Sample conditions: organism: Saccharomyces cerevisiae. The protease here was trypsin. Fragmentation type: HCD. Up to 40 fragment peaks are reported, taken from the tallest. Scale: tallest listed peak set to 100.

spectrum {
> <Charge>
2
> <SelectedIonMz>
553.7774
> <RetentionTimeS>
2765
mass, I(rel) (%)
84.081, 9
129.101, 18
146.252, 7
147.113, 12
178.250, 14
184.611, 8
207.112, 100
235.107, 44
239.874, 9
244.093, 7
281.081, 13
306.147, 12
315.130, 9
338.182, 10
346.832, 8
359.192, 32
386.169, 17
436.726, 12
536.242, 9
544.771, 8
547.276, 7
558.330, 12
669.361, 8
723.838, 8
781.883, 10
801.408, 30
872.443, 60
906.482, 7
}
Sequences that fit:
- SFADQAKPDK - secure
Formula: C48H75N13O17 | Calculated monoisotopic mass: 1105.5404 Da | Precursor error: -0.1 ppm | Intensity explained: 78% | Measured neutral mass: 1105.540 Da
Peak assignments: 207.112 a2, 872.443 y8, 235.107 b2, 359.192 y3, 801.408 y7, 129.101 y1-H2O, 386.169 ADQA internal, 436.726 y8²⁺, 147.113 y1, 306.147 b3, 558.330 y5, 315.130 ADQ internal, 84.081 K-NH3 immonium, 669.361 y6-NH3, 544.771 prec-H2O²⁺, 244.093 DQ internal